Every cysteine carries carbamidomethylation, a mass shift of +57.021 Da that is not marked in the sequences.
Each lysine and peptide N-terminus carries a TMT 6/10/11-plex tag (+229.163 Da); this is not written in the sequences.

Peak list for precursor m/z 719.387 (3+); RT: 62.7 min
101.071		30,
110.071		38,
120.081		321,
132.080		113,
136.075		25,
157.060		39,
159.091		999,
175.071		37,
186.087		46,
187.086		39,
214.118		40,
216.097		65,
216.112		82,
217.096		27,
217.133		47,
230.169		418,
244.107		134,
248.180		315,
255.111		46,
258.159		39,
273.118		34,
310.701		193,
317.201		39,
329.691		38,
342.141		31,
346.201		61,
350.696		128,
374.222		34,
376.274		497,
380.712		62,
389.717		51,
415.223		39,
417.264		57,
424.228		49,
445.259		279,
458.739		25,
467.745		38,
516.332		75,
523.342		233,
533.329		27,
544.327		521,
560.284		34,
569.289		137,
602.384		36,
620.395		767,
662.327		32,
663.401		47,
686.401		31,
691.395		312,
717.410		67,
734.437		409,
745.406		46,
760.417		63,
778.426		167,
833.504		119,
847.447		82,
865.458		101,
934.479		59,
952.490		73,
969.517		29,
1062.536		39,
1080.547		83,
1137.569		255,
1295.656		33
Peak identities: 376.274 y_1 +K, 523.342 y_2 +F, 620.395 y_3 +P, 310.701 y_3++, 734.437 y_4 +N, 833.504 y_5 +V, 317.201 b_1 +S, 374.222 b_2 +G, 445.259 b_3 +A, 544.327 b_4 +V, 691.395 b_5 +F, 778.426 b_6 +S, 865.458 b_7 +S, 952.490 b_8 +S, 1080.547 b_9 +Q, 1137.569 b_10 +G, 602.384 y_3-H2O, 717.410 y_4-NH3, 760.417 b_6-H2O, 847.447 b_7-H2O, 934.479 b_8-H2O, 1062.536 b_9-H2O, 516.332 a_4, 663.401 a_5, 157.060 int(SS-H2O), 175.071 int(SS), 186.087 int(QG), 214.118 int(VN), 216.097 int(SQ), 216.112 int(GW-CO), 244.107 int(GW), 273.118 int(SQG), 101.071 imm(Q), 120.081 imm(F), 159.091 imm(W), 230.169 cleaved tag
Possible identities: {"SGAVFSSSQGWVNPFK": "almost certain, 99%"}
Intensity explained: 81%; Bond coverage: 15 of 15; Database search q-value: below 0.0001; Residues the ladder does not order: none

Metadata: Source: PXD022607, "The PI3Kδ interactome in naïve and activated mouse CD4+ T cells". The specimen is from Mus musculus. Sample conditions: material: CD4+ T cell blasts; extract: streptavidin affinity purification; mixed: p110δ-AviTag vs control pull-down, unstimulated vs TCR-stimulated. Enzymatic digestion was performed using trypsin. The instrument in this experiment was Q Exactive Plus; ions were fragmented by HCD.